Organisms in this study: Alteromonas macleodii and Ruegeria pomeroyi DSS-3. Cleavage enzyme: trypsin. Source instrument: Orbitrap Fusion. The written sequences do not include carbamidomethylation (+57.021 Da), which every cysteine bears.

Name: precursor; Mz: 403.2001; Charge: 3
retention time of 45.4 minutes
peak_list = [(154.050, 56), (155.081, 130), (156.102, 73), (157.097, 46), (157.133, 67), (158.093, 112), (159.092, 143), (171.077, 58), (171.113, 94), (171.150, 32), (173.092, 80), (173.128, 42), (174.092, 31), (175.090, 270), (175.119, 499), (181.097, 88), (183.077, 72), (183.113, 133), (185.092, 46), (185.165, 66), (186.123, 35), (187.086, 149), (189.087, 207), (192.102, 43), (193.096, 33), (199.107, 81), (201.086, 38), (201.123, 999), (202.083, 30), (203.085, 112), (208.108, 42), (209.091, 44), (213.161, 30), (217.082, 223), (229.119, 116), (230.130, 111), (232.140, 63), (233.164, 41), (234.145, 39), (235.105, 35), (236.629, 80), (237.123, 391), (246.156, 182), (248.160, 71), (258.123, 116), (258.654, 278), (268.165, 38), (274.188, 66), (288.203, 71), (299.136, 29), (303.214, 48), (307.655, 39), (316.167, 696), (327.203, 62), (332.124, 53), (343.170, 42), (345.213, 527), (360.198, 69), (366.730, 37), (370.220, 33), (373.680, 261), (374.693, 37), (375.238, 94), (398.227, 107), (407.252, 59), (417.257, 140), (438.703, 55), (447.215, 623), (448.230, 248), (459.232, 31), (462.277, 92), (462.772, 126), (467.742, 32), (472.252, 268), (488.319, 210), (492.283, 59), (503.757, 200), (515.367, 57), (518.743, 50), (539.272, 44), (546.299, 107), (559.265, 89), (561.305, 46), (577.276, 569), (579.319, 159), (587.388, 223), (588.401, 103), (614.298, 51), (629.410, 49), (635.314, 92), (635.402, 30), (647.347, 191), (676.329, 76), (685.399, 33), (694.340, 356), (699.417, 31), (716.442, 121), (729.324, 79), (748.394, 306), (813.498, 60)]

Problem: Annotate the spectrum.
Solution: 175.119 y1, 303.214 y2, 417.257 y4, 546.299 y5, 647.347 y6, 748.394 y7, 467.742 y8^2+, 203.085 b2, 158.093 y1-NH3, 459.232 y8-NH3^2+, 175.090 a2, 159.092 immonium W

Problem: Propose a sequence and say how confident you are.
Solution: AMAWTTEGGKR
Estimated probability: 0.98
Probable second peptide in the scan: TYQPSNLVRK, 3+, precursor 402.56. Ions: 515.367 y4, 629.410 y5, 716.442 y6, 813.498 y7